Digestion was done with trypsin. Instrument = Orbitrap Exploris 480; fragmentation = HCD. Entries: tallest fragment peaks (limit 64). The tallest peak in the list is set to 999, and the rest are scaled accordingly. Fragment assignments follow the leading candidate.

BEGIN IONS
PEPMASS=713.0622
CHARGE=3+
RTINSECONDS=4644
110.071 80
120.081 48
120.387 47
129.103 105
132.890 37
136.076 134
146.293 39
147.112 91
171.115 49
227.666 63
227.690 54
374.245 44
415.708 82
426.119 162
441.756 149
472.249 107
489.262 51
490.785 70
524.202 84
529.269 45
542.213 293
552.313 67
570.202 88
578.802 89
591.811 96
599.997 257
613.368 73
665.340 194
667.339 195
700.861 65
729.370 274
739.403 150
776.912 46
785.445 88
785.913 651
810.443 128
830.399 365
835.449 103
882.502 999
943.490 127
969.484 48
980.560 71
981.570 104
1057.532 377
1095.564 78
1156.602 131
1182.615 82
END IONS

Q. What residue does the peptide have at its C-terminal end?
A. Lysine, i.e. K.

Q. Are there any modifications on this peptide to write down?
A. Nope.

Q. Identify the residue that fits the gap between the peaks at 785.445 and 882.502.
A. The gap amounts to 97.057; the matching residue is proline (P) at residue mass 97.053.

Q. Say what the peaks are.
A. 147.112 [y1] | 613.368 [y6] | 785.445 [y8] | 882.502 [y9] | 441.756 [y9 2+] | 981.570 [y10] | 552.313 [b5] | 667.339 [b6] | 830.399 [b7] | 415.708 [b7 2+] | 943.490 [b8] | 472.249 [b8 2+] | 1057.532 [b9] | 529.269 [b9 2+] | 1156.602 [b10] | 578.802 [b10 2+] | 129.103 [y1-H2O] | 110.071 [H immonium] | 136.076 [Y immonium]

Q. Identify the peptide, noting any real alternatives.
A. {"HSTILDYINVVPTAGPLAQK": "very high"}